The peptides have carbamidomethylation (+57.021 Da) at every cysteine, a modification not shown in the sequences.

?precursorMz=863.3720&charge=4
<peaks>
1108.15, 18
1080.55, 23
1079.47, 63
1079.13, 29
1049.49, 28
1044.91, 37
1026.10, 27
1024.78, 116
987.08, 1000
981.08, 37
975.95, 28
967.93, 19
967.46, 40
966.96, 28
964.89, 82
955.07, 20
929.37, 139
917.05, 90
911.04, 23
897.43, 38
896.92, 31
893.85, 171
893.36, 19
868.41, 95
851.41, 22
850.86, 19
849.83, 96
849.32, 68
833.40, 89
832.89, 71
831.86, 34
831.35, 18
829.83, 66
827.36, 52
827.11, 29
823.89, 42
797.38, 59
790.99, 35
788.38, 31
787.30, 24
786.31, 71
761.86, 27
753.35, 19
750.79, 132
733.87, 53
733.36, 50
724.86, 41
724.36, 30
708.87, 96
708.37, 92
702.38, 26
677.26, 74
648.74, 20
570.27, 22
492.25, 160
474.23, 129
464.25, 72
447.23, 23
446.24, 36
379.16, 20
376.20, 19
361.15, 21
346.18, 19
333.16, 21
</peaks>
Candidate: AGSYLPLPHGSPNACAAAGSAFGNCECYGHSNR 0.99
Chemical formula: C144H212N46O48S3 | Intensity explained: 80% | Bond coverage: 19 of 32 | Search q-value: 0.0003 | Organism: Mus musculus | Observed mass: 3449.459 Da | Residues the ladder does not order: A1-G2, P6-L7, P8-S11, P12-A14, N24-E26, C27-Y28, G29-H30, S31-R33
Assignments:
<peaks>
1108.15, 18 [y31³⁺]
1080.55, 23 [b11]
1079.47, 63 [y30³⁺ iso1]
1079.13, 29 [y30³⁺]
1049.49, 28 [b22²⁺]
1044.91, 37 [y19²⁺]
1026.10, 27 [?]
1024.78, 116 [y29³⁺]
987.08, 1000 [y28³⁺]
981.08, 37 [?]
975.95, 28 [?]
967.93, 19 [?]
967.46, 40 [b21-NH3²⁺]
966.96, 28 [b21-H2O²⁺]
964.89, 82 [y18²⁺]
955.07, 20 [?]
929.37, 139 [y17²⁺]
917.05, 90 [y26³⁺]
911.04, 23 [?]
897.43, 38 [b19²⁺ iso1]
896.92, 31 [b19²⁺]
893.85, 171 [y16²⁺]
893.36, 19 [y7]
868.41, 95 [b18²⁺]
851.41, 22 [?]
850.86, 19 [?]
849.83, 96 [y15-NH3²⁺]
849.32, 68 [y15-H2O²⁺]
833.40, 89 [b17²⁺ iso1]
832.89, 71 [b17²⁺]
831.86, 34 [?]
831.35, 18 [?]
829.83, 66 [y14²⁺]
827.36, 52 [?]
827.11, 29 [?]
823.89, 42 [b17-H2O²⁺]
797.38, 59 [b16²⁺]
790.99, 35 [y22³⁺]
788.38, 31 [b16-H2O²⁺]
787.30, 24 [?]
786.31, 71 [y13²⁺]
761.86, 27 [b15²⁺]
753.35, 19 [?]
750.79, 132 [y12²⁺]
733.87, 53 [?]
733.36, 50 [?]
724.86, 41 [?]
724.36, 30 [?]
708.87, 96 [?]
708.37, 92 [?]
702.38, 26 [b7]
677.26, 74 [y11²⁺]
648.74, 20 [y10²⁺]
570.27, 22 [y5]
492.25, 160 [b5]
474.23, 129 [b5-H2O]
464.25, 72 [a5]
447.23, 23 [?]
446.24, 36 [?]
379.16, 20 [b4]
376.20, 19 [y3]
361.15, 21 [b4-H2O]
346.18, 19 [?]
333.16, 21 [?]
</peaks>

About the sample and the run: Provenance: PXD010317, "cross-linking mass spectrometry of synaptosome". Sample source (organism): Mus musculus. Sample details: run type: fraction series; strain: C57BL/6; material: hippocampus; extract: synaptosome fraction; treatment: DSSO cross-linking; fraction: SCX fraction 17. Protease for the digest: trypsin. MS2 spectra: CID, acquired on LTQ Orbitrap Elite.